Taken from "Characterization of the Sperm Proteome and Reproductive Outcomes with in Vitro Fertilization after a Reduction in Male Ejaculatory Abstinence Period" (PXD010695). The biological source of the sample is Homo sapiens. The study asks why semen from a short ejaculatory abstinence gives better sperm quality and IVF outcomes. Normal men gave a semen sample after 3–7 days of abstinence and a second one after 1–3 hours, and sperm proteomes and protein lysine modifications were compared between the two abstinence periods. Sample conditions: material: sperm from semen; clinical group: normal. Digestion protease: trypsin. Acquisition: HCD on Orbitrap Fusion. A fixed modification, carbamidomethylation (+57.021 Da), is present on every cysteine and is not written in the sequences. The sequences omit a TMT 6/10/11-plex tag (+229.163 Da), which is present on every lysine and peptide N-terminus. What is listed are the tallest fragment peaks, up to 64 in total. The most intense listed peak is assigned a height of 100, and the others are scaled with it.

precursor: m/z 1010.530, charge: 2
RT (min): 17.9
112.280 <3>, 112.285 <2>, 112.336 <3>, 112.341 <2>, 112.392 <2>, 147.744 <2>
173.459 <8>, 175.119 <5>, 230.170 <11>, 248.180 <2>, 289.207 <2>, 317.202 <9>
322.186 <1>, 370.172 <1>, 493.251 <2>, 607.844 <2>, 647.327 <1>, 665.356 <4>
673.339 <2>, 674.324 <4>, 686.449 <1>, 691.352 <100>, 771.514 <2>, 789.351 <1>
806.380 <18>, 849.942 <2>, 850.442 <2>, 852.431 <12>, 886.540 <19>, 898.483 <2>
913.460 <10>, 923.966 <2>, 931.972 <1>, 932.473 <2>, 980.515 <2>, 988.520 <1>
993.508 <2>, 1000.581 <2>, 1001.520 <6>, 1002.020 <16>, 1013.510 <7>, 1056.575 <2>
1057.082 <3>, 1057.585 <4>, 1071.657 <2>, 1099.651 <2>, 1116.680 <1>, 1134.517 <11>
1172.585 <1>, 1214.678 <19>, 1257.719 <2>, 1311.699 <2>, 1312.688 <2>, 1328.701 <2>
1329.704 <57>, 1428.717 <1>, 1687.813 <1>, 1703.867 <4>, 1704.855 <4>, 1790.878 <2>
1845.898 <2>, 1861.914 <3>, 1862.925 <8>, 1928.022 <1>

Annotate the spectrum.
175.119 [y(1)], 322.186 [y(2)], 493.251 [y(4)], 691.352 [y(6)], 806.380 [y(7)], 1134.517 [y(10)], 1703.867 [y(13)], 852.431 [y(13)²⁺], 317.202 [b(1)], 771.514 [b(3)], 886.540 [b(4)], 1000.581 [b(5)], 1099.651 [b(6)], 1214.678 [b(7)], 607.844 [b(7)²⁺], 1329.704 [b(8)], 665.356 [b(8)²⁺], 849.942 [b(12)²⁺], 673.339 [y(6)-H2O], 674.324 [y(6)-NH3], 789.351 [y(7)-NH3], 1311.699 [b(8)-H2O], 1312.688 [b(8)-NH3], 289.207 [a(1)], 1071.657 [a(6)], 1001.520 [p-H2O²⁺], 1002.020 [p-NH3²⁺], 370.172 [int(PTGN)], 898.483 [int(PKDNVD)], 230.170 [whole tag], 850.442 [b(12)²⁺ isotope]

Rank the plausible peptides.
#1 SPKDNVDDPTGNFR (confident, 99%)